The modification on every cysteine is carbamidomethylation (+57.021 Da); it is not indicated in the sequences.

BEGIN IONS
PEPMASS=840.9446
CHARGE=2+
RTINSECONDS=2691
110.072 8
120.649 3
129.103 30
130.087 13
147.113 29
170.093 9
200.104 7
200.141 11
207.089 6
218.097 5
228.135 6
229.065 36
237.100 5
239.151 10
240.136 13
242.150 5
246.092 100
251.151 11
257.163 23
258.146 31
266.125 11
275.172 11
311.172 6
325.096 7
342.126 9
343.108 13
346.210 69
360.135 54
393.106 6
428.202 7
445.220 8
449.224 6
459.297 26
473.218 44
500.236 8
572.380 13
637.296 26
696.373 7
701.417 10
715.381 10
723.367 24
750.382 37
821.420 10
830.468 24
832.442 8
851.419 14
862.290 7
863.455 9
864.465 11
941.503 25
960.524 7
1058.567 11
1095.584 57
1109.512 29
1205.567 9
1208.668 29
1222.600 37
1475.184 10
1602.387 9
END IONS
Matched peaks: y1 = 147.11; y2 = 275.17; y3 = 346.21; y4 = 459.30; y5 = 572.38; y6 = 701.42; y7 = 830.47; y9 = 1095.58; y10 = 1208.67; b2 = 246.09; b3 = 360.14; b4 = 473.22; b6 = 723.37; b7 = 851.42; b9 = 1109.51; b10 = 1222.60; y1-18 = 129.10; y1-17 = 130.09; y2-18 = 257.16; y2-17 = 258.15; y8-17 = 941.50; b2-17 = 229.07; b3-18 = 342.13; b3-17 = 343.11; b10-17 = 1205.57; a2 = 218.10; p-17^2 = 832.44; internal-AQ = 200.10; internal-NI-28 = 200.14; internal-NI = 228.14; internal-LH = 251.15; internal-HQ = 266.13; internal-QEEL = 500.24; Imm-H = 110.07
Potential peptides: {"NMNILHQEELIAQK": 0.99}
PTMs: none
Precursor mass error: +4.8 ppm
Intensity explained: 78%
Bonds covered: 12 of 13
From protein: SURP and G-patch domain-containing protein 1 (SUGP1, Q8IWZ8)
Residues: 29-42
Neutral mass: 1679.875 Da

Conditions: The sample analysed here came from Homo sapiens. Ions fragmented via HCD.